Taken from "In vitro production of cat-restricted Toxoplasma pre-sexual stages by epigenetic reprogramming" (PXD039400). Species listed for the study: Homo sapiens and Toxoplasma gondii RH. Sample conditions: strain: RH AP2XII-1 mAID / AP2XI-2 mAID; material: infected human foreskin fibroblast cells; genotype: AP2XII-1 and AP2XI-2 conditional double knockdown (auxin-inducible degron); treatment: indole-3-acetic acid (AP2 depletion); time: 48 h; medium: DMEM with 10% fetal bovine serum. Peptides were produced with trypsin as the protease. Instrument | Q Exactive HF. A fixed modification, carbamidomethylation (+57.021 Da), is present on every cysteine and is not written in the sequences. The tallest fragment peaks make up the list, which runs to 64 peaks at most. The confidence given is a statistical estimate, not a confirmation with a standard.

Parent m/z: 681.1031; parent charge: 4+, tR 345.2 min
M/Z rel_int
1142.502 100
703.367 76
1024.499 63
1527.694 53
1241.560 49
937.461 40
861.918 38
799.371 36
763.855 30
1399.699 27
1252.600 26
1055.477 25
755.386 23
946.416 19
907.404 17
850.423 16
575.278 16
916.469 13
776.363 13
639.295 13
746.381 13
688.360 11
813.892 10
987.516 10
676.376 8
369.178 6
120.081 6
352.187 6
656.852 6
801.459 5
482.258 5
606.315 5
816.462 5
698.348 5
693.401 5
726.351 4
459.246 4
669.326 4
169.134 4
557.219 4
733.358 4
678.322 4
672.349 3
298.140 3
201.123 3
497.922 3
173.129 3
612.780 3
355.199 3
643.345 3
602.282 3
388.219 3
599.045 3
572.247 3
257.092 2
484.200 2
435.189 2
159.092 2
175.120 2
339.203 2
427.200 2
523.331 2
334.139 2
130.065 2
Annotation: 175.120 is y1 +R; 459.246 is y3 +FH; 606.315 is y4 +F; 703.367 is y5 +P; 352.187 is y5 2+; 850.423 is y6 +F; 937.461 is y7 +S; 1024.499 is y8 +S; 1252.600 is y10 +DL; 1399.699 is y11 +F; 334.139 is internal AFD; 339.203 is internal PIQ; 355.199 is internal PEK; 435.189 is internal TAFD; 120.081 is immonium F; 159.092 is immonium W
Best hit: WSPEKPIQLATAFDLSSFPFFHR
Probability: 90%
Next best: -
Modifications: none
Mass error: +3.0 ppm
Cleavages seen: 9 of 22
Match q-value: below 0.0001
Protein: SNARE protein (BN1205_030380, V4YSL1)
Taxon: Toxoplasma gondii
Residues the ladder does not order: W1-A12, D14-L15, F21-H22